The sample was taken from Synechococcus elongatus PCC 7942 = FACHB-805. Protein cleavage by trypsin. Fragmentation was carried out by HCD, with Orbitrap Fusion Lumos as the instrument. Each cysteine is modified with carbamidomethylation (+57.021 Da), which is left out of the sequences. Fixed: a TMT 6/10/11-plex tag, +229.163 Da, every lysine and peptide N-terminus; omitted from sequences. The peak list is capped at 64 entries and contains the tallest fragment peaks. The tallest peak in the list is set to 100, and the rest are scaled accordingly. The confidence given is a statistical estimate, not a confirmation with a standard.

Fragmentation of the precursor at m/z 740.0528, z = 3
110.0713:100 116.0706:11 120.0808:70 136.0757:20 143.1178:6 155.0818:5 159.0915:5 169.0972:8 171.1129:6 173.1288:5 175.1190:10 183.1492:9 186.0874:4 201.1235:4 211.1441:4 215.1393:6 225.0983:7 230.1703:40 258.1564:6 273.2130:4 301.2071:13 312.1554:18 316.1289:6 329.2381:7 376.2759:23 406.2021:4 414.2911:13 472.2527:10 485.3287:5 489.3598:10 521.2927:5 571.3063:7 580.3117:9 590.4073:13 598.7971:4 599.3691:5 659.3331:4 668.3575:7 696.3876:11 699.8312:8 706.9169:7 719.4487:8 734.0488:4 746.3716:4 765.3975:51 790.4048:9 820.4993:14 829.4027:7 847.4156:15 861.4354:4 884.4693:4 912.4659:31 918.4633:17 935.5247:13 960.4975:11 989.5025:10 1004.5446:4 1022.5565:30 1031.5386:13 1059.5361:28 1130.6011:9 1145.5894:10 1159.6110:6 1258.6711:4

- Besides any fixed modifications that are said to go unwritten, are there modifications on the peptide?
  No modification to report.

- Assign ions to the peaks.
  y1 +K at 376.2759, y2 +L at 489.3598, y3 +T at 590.4073, y4 +E at 719.4487, y5 +T at 820.4993, y6 +D at 935.5247, y7 +S at 1022.5565, y8 +H at 1159.6110, y8^2+ at 580.3117, b1 +V at 329.2381, b5 at 765.3975, b6 +F at 912.4659, b7 +F at 1059.5361, b8^2+ +H at 598.7971, b10^2+ +SD at 699.8312, y7-H2O at 1004.5446, y8-H2O^2+ at 571.3063, a6 at 884.4693, a7 at 1031.5386, prec-H2O^3+ at 734.0488, int TL at 215.1393, int HS at 225.0983, imm(H) at 110.0713, imm(F) at 120.0808, cleaved tag at 230.1703

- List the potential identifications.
  VFSSDFFHSDTETLK (high)